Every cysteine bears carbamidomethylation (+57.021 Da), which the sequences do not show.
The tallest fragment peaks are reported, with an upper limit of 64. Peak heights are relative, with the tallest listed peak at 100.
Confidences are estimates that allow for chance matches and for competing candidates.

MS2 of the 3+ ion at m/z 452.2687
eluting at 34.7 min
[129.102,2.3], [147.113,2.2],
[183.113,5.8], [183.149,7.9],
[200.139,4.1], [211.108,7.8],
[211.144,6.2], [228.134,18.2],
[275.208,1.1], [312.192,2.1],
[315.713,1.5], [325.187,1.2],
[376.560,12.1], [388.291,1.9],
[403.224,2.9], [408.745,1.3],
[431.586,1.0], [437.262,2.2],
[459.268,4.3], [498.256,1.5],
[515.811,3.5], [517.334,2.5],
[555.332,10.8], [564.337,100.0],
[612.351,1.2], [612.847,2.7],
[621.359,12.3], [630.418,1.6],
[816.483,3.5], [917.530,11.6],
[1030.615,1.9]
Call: INPLTGEIELKK (0.99)
PTMs: none | Chemical formula: C61H107N15O19 | Calculated mass: 1353.7868 Da | Mass error: -1.8 ppm | Explained intensity: 95% | Neutral mass: 1353.784 Da
Interpreted peaks:
129.102,y1-H2O
147.113,y1
183.149,int. PL-CO
200.139,a2
211.108,b2-NH3
211.144,int. PL
228.134,b2
275.208,y2
312.192,int. PLT
315.713,y5²⁺
325.187,b3
376.560,y10³⁺
388.291,y3
408.745,y7²⁺
459.268,y8²⁺
498.256,int. PLTGE
515.811,y9²⁺
517.334,y4
555.332,y10-H2O²⁺
564.337,y10²⁺
612.351,y11-H2O²⁺
612.847,y11-NH3²⁺
621.359,y11²⁺
630.418,y5
816.483,y7
917.530,y8
1030.615,y9

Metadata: Recorded for this sample: run type: standard. Dissociation method: HCD. No biological sample was used; the peptides were synthesised.